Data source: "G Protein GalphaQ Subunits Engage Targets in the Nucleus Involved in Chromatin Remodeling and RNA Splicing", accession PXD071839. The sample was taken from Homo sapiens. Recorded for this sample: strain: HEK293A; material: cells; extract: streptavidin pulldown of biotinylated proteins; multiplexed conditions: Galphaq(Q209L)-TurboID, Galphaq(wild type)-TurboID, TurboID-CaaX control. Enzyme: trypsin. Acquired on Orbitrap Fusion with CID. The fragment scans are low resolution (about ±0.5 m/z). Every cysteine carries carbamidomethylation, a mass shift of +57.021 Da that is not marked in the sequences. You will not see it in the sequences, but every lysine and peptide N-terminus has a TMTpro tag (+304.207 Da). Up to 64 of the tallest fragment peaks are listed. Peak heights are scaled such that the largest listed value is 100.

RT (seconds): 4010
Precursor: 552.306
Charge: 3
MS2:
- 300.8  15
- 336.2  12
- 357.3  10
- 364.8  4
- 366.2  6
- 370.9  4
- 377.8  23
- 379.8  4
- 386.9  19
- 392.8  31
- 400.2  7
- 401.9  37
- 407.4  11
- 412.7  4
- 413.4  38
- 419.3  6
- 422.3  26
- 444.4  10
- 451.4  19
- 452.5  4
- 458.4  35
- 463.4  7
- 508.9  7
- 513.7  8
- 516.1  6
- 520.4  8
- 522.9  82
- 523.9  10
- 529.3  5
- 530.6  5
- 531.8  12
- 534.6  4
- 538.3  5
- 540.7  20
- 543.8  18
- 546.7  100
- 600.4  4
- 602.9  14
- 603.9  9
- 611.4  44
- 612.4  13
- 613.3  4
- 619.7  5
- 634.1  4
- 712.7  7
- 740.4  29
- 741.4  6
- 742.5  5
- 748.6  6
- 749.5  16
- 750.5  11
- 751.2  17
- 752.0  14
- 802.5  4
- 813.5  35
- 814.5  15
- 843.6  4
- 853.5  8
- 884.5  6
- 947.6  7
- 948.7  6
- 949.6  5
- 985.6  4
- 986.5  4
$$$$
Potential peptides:
1. SHTTALECK, confident
Molecular formula: C58[13C]14H121N15[15N]4O22S | Protein match: Outer kinetochore KNL1 complex subunit KNL1 (KNL1, Q8NG31) | Order taken from the database: none
Peak assignments:
451.4 y1 +K
611.4 y2 +C
740.4 y3 +E
853.5 y4 +L
422.3 y8+++
529.3 b2 +SH
366.2 b4++ +TT
802.5 b5 +A
401.9 b5++
458.4 b6++ +L
522.9 b7++ +E
602.9 b8++ +C
357.3 b4-H2O++
392.8 b5-H2O++
546.7 precursor-H2O+++
452.5 y1 isotope
741.4 y3 isotope